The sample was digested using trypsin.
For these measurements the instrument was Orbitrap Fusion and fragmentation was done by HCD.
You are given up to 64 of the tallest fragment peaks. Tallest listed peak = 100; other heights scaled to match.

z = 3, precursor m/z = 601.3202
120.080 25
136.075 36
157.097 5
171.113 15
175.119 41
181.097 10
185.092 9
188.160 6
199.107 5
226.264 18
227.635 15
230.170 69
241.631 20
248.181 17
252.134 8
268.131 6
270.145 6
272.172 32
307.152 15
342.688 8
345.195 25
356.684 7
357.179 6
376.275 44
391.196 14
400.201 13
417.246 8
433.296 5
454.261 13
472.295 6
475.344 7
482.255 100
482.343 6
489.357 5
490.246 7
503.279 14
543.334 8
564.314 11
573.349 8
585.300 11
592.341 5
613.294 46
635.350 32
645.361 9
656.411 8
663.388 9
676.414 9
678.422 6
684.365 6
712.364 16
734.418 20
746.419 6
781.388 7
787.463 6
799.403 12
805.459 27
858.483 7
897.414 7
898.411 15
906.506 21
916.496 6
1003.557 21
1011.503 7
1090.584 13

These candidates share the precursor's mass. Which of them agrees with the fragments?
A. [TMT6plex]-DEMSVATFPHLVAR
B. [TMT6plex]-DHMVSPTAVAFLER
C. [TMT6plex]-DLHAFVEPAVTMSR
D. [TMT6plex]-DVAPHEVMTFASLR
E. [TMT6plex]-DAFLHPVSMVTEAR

[TMT6plex]-DHMVSPTAVAFLER, option B.

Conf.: firm, 99%
Fragment ions:
120.080 F immonium
157.097 int. SP-CO
171.113 int. AV
175.119 y1
181.097 int. PT-H2O
185.092 int. SP
199.107 int. PT
230.170 tag ion
241.631 b2²⁺
252.134 int. PTA-H2O
270.145 int. PTA
307.152 b3²⁺
345.195 b1
356.684 b4²⁺
357.179 int. SPTA
391.196 b5-H2O²⁺
400.201 b5²⁺
417.246 y3
454.261 a2
482.255 b2
490.246 b7-H2O²⁺
564.314 y4
585.300 a3
613.294 b3
635.350 y5
684.365 a4
712.364 b4
734.418 y6
781.388 b5-H2O
799.403 b5
805.459 y7
906.506 y8
1003.557 y9
1090.584 y10